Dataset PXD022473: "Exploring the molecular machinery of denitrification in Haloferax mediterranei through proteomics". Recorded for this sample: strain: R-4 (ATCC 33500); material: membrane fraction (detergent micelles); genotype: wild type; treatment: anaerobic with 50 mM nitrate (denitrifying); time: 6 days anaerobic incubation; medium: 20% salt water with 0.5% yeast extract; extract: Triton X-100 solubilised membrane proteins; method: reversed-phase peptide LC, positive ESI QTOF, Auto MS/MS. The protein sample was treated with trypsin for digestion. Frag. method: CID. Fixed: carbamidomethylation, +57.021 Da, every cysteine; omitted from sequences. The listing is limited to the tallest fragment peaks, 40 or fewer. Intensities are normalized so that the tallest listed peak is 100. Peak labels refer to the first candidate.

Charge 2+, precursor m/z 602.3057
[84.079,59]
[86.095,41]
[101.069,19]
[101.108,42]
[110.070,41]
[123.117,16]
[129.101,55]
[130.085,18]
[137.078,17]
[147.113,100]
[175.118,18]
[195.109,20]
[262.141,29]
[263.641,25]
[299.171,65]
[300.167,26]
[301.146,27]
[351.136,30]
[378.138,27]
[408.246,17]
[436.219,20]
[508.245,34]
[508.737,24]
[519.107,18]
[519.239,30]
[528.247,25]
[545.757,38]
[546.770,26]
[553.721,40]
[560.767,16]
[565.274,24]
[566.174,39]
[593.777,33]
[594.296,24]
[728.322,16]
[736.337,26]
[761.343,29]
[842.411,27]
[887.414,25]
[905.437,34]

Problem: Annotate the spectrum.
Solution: 147.113 = y1 +K | 262.141 = y2 +D | 905.437 = y7 | 545.757 = y9++ +GQ | 299.171 = b3 +IGQ | 565.274 = b5 +HE | 129.101 = y1-H2O | 130.085 = y1-NH3 | 508.245 = y4-H2O | 508.737 = y8-NH3++ | 86.095 = imm L/I | 101.108 = imm K | 110.070 = imm H

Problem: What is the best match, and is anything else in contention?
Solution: IGQHELYTDK
Probability correct: 0.99
Alternatives: none in contention